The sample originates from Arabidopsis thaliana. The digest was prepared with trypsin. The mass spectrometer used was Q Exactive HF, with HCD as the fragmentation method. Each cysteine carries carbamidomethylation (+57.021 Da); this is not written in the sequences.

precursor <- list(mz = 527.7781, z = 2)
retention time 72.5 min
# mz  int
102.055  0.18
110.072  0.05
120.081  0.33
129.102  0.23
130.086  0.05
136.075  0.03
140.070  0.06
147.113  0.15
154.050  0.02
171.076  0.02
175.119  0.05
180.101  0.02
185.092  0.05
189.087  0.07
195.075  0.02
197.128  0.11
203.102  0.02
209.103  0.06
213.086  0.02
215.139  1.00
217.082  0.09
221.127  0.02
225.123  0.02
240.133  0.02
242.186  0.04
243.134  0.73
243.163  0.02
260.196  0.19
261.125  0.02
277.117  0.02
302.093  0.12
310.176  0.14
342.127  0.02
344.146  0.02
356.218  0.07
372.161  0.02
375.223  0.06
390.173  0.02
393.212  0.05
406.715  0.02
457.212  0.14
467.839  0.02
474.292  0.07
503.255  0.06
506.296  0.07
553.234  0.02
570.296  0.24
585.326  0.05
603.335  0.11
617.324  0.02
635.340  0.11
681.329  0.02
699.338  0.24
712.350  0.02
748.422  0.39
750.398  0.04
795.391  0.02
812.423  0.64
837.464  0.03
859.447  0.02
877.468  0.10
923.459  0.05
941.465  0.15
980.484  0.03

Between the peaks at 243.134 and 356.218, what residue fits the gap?
The observed gap, 113.084, agrees with the residue mass of leucine or isoleucine (L/I), 113.084.

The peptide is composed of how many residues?
It contains 8 residues.

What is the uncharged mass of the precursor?
Result 1053.542 Da; calc: (m/z − 1.00728) × 2.

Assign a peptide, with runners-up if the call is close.
LELELM[Oxidation]YK
Conf.: 0.99

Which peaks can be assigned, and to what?
imm. E 102.055, y1-H2O 129.102, y1-NH3 130.086, imm. Y 136.075, y1 147.113, a2 215.139, b2-H2O 225.123, b2 243.134, LM[Oxidation] internal 261.125, y2 310.176, b3 356.218, ELM[Oxidation]-H2O internal 372.161, ELM[Oxidation] internal 390.173, y3-CH4SO 393.212, y6++ 406.715, y3 457.212, LELM[Oxidation] internal 503.255, y4-CH4SO 506.296, ELM[Oxidation]Y internal 553.234, y4 570.296, y5-CH4SO 635.340, y5-H2O 681.329, y5 699.338, y6-CH4SO 748.422, y6-NH3 795.391, y6 812.423, y7-CH4SO 877.468, y7-H2O 923.459, y7 941.465
Probable co-eluting peptide: ETELKETFEVDLK (3+, m/z 527.61): y2 260.196, y3 375.223, y4 474.292, y5 603.335, y6 750.398